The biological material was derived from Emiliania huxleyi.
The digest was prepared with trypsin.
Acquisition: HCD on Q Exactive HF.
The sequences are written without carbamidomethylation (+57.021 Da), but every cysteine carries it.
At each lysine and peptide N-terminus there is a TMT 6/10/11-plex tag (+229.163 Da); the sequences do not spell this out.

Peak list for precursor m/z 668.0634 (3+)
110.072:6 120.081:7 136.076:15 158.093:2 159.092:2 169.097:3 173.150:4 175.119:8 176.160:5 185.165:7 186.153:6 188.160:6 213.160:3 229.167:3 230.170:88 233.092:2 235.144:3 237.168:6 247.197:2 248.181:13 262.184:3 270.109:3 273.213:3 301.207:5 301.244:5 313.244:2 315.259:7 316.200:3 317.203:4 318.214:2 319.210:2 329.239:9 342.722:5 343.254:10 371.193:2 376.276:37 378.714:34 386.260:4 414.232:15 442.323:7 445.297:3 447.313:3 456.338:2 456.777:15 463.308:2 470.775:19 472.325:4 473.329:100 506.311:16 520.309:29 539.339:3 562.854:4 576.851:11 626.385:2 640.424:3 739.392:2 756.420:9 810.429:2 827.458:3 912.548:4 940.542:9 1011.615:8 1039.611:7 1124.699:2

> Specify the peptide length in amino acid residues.
Peptide length = 14 residues.

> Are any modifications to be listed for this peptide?
No modification to report.

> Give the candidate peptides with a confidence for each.
TRPGDALVIVYDPK - 99%

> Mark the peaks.
immonium Y: 136.076
LV-CO internal: 185.165
LV internal: 213.160
whole tag: 230.170
y2^2: 237.168
PGD internal: 270.109
y1: 376.276
b5^2: 378.714
b6^2: 414.232
b7^2: 470.775
y2: 473.329
b8^2: 520.309
b9^2: 576.851
b10^2: 626.385
b5-NH3: 739.392
b5: 756.420
b6-NH3: 810.429
b6: 827.458
a7: 912.548
b7: 940.542
a8: 1011.615
b8: 1039.611

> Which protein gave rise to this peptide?
Nucleotidyl transferase domain-containing protein (EMIHUDRAFT_244338, R1E8E6), residues 47 to 60 (other genes whose proteins hold it: 1).

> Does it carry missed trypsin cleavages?
It has none.